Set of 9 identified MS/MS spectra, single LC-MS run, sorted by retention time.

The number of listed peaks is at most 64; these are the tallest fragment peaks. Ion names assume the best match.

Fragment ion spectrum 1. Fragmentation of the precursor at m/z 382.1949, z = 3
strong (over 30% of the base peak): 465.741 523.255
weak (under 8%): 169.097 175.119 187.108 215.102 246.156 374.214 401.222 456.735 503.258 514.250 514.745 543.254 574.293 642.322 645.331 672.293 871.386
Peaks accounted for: 175.119 is y1 | 246.156 is y2 | 374.214 is y3 | 503.258 is y4 | 574.293 is y5 | 645.331 is y6 | 401.222 is y7(2+) | 465.741 is y8(2+) | 523.255 is y9(2+) | 215.102 is b2 | 642.322 is b6 | 456.735 is y8-H2O(2+) | 514.250 is y9-H2O(2+) | 514.745 is y9-NH3(2+) | 187.108 is a2
Best match: VDERAAEQAR
Est. probability: 99%
Elemental formula: C45H77N17O18
Explained intensity: 97%

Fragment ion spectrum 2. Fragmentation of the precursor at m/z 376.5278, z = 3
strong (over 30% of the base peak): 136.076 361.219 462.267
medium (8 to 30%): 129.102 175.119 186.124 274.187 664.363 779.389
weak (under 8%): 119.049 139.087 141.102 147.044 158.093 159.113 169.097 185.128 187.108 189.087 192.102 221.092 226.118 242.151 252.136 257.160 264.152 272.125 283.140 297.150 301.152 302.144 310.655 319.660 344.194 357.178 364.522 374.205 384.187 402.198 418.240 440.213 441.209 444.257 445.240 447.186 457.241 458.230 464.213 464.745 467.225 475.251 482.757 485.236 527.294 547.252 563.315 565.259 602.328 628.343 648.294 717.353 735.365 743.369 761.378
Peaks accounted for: 175.119 is y1 | 274.187 is y2 | 361.219 is y3 | 462.267 is y4 | 563.315 is y5 | 664.363 is y6 | 779.389 is y7 | 482.757 is y9(2+) | 221.092 is b2 | 464.213 is b4 | 565.259 is b5 | 158.093 is y1-NH3 | 257.160 is y2-NH3 | 344.194 is y3-NH3 | 444.257 is y4-H2O | 445.240 is y4-NH3 | 761.378 is y7-H2O | 447.186 is b4-NH3 | 547.252 is b5-H2O | 648.294 is b6-H2O | 159.113 is internal SV-CO | 169.097 is internal SV-H2O | 186.124 is internal GK | 187.108 is internal SV | 189.087 is internal TS | 301.152 is internal GKD | 402.198 is internal GKDT | 136.076 is imm Y
Best match: YGKDTTTSVR
Est. probability: 99%
Elemental formula: C47H78N14O18
Explained intensity: 71%

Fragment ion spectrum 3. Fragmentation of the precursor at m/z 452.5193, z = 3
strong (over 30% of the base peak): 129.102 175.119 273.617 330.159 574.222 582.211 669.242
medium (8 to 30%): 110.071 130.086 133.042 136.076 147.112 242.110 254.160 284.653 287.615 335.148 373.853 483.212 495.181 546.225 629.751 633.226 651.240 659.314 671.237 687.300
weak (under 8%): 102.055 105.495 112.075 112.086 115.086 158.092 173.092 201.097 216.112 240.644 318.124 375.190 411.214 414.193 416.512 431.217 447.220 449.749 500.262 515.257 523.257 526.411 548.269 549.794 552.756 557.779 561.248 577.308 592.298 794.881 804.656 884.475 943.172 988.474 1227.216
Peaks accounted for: 175.119 is y1 | 335.148 is y2 | 495.181 is y3 | 582.211 is y4 | 669.242 is y5 | 629.751 is y9(2+) | 254.160 is b2 | 414.193 is b3 | 574.222 is b4 | 287.615 is b4(2+) | 687.300 is b5 | 158.092 is y1-NH3 | 318.124 is y2-NH3 | 651.240 is y5-H2O | 546.225 is a4 | 659.314 is a5 | 112.086 is imm R-NH3 | 133.042 is imm C(cam)
Best match: PRC(cam)C(cam)ISSC(cam)C(cam)R
Est. probability: 99%
Elemental formula: C49H86N20O17S4
Explained intensity: 45%

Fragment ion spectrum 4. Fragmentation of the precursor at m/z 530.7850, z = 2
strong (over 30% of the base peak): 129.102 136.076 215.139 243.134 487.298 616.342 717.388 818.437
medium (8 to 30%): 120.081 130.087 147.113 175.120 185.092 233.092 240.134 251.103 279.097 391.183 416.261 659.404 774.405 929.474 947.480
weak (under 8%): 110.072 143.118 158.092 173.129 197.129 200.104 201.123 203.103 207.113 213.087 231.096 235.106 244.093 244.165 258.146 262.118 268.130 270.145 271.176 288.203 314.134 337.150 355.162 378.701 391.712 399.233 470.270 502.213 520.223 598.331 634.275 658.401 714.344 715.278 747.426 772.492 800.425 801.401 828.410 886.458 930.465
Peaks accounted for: 175.120 is y1 | 288.203 is y2 | 416.261 is y3 | 487.298 is y4 | 616.342 is y5 | 717.388 is y6 | 818.437 is y7 | 947.480 is y8 | 243.134 is b2 | 886.458 is b8 | 158.092 is y1-NH3 | 271.176 is y2-NH3 | 399.233 is y3-NH3 | 470.270 is y4-NH3 | 598.331 is y5-H2O | 800.425 is y7-H2O | 929.474 is y8-H2O | 215.139 is a2 | 185.092 is internal TT-H2O | 200.104 is internal AQ | 203.103 is internal TT | 213.087 is internal ET-H2O | 231.096 is internal ET
Best match: LETTEAQLR
Est. probability: 99%
Elemental formula: C44H77N13O17
Explained intensity: 55%

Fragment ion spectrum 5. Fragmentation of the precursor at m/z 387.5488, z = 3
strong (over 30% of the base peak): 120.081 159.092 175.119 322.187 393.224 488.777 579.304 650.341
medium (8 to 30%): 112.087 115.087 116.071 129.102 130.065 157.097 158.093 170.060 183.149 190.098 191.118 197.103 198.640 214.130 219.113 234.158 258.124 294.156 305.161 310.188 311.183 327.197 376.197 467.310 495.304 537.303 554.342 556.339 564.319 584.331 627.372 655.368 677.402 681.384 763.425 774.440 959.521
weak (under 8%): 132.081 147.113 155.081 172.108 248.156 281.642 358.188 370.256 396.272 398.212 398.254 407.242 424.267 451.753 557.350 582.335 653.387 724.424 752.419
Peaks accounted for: 175.119 is y1 | 322.187 is y2 | 393.224 is y3 | 579.304 is y4 | 650.341 is y5 | 763.425 is y6 | 488.777 is y8(2+) | 537.303 is y9(2+) | 398.212 is b4 | 582.335 is b6 | 158.093 is y1-NH3 | 305.161 is y2-NH3 | 376.197 is y3-NH3 | 281.642 is y4-NH3(2+) | 451.753 is y7-NH3(2+) | 959.521 is y8-NH3 | 157.097 is a2 | 554.342 is a6 | 155.081 is internal PG | 191.118 is internal AF-CO | 214.130 is internal GR | 219.113 is internal AF | 258.124 is internal AW | 311.183 is internal PGR | 398.254 is internal GRLA | 424.267 is internal PGRL | 495.304 is internal PGRLA | 681.384 is internal PGRLAW | 112.087 is imm R-NH3 | 120.081 is imm F | 159.092 is imm W
Best match: SPGRLAWAFR
Est. probability: 99%
Elemental formula: C54H81N17O12
Explained intensity: 68%

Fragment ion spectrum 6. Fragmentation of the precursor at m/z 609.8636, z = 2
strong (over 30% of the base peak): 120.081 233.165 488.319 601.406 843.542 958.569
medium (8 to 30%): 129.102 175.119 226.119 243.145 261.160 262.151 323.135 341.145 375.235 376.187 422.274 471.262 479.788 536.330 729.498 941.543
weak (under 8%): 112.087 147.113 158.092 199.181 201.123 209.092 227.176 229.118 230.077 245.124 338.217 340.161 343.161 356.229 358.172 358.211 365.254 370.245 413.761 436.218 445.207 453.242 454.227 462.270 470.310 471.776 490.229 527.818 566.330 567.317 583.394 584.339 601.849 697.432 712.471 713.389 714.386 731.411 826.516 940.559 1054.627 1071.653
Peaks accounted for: 175.119 is y1 | 262.151 is y2 | 375.235 is y3 | 488.319 is y4 | 601.406 is y5 | 729.498 is y6 | 365.254 is y6(2+) | 843.542 is y7 | 422.274 is y7(2+) | 958.569 is y8 | 479.788 is y8(2+) | 1071.653 is y9 | 536.330 is y9(2+) | 261.160 is b2 | 376.187 is b3 | 490.229 is b4 | 731.411 is b6 | 158.092 is y1-NH3 | 245.124 is y2-NH3 | 358.211 is y3-NH3 | 470.310 is y4-H2O | 583.394 is y5-H2O | 712.471 is y6-NH3 | 826.516 is y7-NH3 | 413.761 is y7-NH3(2+) | 941.543 is y8-NH3 | 1054.627 is y9-NH3 | 527.818 is y9-NH3(2+) | 714.386 is b6-NH3 | 940.559 is b8-NH3 | 233.165 is a2 | 199.181 is internal LL-CO | 201.123 is internal LS | 227.176 is internal LL | 229.118 is internal LD | 230.077 is internal DN | 243.145 is internal NK | 343.161 is internal LDN | 356.229 is internal NKL | 358.172 is internal DNK | 112.087 is imm R-NH3 | 120.081 is imm F
Best match: FLDNKLLLSR
Est. probability: 99%
Elemental formula: C56H95N15O15
Explained intensity: 84%

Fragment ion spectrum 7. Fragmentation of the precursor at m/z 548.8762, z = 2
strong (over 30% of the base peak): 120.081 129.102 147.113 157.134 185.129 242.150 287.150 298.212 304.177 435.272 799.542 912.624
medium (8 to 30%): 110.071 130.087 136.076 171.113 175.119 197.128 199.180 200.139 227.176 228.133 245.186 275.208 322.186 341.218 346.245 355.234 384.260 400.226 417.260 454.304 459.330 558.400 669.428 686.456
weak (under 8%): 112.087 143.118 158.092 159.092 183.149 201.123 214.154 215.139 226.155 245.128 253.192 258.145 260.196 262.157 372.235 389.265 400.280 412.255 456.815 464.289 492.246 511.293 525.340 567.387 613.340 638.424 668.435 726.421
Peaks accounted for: 147.113 is y1 | 275.208 is y2 | 346.245 is y3 | 459.330 is y4 | 558.400 is y5 | 686.456 is y6 | 799.542 is y7 | 912.624 is y8 | 456.815 is y8(2+) | 185.129 is b2 | 298.212 is b3 | 638.424 is b6 | 129.102 is y1-H2O | 130.087 is y1-NH3 | 669.428 is y6-NH3 | 157.134 is a2 | 341.218 is internal LQV | 355.234 is internal LLQ | 412.255 is internal QVIA | 454.304 is internal LLQV
Best match: AILLQVIAKK
Est. probability: 99%
Elemental formula: C52H97N13O12
Explained intensity: 49%

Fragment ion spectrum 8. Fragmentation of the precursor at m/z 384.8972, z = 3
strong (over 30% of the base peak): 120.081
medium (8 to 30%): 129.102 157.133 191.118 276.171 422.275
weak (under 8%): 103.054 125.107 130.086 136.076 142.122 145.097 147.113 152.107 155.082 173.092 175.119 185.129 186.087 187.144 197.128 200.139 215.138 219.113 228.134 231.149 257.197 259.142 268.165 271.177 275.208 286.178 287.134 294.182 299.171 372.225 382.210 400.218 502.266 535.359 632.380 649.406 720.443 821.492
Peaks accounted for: 147.113 is y1 | 275.208 is y2 | 422.275 is y3 | 535.359 is y4 | 649.406 is y5 | 720.443 is y6 | 821.492 is y7 | 219.113 is b2 | 129.102 is y1-H2O | 130.086 is y1-NH3 | 257.197 is y2-H2O | 632.380 is y5-NH3 | 191.118 is a2 | 145.097 is internal TA-CO | 155.082 is internal TA-H2O | 157.133 is internal AL-CO | 173.092 is internal TA | 185.129 is internal AL | 186.087 is internal AN | 187.144 is internal LT-CO | 197.128 is internal LT-H2O | 200.139 is internal NI-CO | 215.138 is internal LT | 228.134 is internal NI | 268.165 is internal ALT-H2O | 276.171 is internal FK | 286.178 is internal ALT | 287.134 is internal TAN | 299.171 is internal ANI | 400.218 is internal LTAN | 120.081 is imm F
Best match: FALTANIFKK
Est. probability: 99%
Elemental formula: C56H89N13O13
Explained intensity: 92%

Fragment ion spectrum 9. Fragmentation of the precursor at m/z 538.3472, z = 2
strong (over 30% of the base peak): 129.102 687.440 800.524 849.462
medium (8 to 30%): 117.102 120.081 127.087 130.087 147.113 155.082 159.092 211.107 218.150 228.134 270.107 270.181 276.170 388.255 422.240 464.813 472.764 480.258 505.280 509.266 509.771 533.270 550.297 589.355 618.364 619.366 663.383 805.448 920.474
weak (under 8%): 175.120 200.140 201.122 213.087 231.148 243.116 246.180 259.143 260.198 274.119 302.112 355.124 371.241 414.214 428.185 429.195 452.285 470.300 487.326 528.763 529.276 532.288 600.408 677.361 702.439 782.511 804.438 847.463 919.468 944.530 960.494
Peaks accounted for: 147.113 is y1 | 218.150 is y2 | 388.255 is y4 | 487.326 is y5 | 600.408 is y6 | 687.440 is y7 | 800.524 is y8 | 464.813 is y9(2+) | 276.170 is b2 | 129.102 is y1-H2O | 130.087 is y1-NH3 | 200.140 is y2-H2O | 201.122 is y2-NH3 | 470.300 is y5-NH3 | 782.511 is y8-H2O | 259.143 is b2-NH3 | 371.241 is b3-H2O | 270.181 is internal LVG | 120.081 is imm F
Best match: FKLSLVGLAK
Est. probability: 99%
Elemental formula: C52H90N12O12
Explained intensity: 46%

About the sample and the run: The sample: run type: standard. MS2 fragmentation method: HCD. Material: synthetic peptides.